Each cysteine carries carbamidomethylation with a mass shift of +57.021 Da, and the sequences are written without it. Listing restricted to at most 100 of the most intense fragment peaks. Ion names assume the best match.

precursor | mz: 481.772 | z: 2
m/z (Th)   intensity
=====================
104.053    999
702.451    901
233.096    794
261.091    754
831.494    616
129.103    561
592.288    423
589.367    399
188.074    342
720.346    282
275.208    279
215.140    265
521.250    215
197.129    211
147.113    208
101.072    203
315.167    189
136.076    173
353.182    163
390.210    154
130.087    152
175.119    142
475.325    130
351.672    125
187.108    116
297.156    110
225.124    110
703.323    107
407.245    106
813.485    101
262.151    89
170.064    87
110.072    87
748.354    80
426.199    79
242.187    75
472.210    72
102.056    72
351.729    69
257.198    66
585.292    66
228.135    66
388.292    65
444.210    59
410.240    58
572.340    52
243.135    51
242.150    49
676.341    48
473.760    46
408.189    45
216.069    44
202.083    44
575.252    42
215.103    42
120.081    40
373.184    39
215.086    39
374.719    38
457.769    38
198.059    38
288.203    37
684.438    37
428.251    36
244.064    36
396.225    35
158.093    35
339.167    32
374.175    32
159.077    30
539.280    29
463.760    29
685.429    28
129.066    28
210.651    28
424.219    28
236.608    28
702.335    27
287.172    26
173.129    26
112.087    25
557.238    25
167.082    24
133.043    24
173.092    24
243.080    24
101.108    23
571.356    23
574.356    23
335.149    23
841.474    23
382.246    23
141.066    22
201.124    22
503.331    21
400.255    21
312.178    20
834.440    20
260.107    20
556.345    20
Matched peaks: y1 +K = 147.113, y2 +K = 275.208, y3 +L = 388.292, y4 +S = 475.325, y5 +N = 589.367, y6 +I = 702.451, y6++ = 351.729, y7 +E = 831.494, b2 +ME = 261.091, b3 +I = 374.175, b5 +NS = 575.252, y1-H2O = 129.103, y1-NH3 = 130.087, y2-H2O = 257.198, y5-H2O = 571.356, y5-NH3 = 572.340, y6-H2O = 684.438, y6-NH3 = 685.429, y7-H2O = 813.485, y7-H2O++ = 407.245, b2-H2O = 243.080, b5-H2O = 557.238, a2 = 233.096, internal SL-CO = 173.129, internal SL = 201.124, internal NS = 202.083, internal EI-CO = 215.140, internal EI-H2O = 225.124, internal IN = 228.135, internal LK = 242.187, internal EI = 243.135, internal INS-H2O = 297.156, internal INS = 315.167, internal INSL = 428.251, internal EINS = 444.210, K immonium = 101.108, E immonium = 102.056, M immonium = 104.053
Interpretation: MEINSLKK, probability 0.99
Modifications: none
Calculated mass: 961.5267 Da
Neutral mass: 961.529 Da
Order not shown by the fragments: none

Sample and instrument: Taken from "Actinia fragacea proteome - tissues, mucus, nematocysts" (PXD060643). The sample is from Actinia fragacea. The protease here was trypsin. The peptide ions were fragmented by HCD; the mass spectrometer was Q Exactive HF.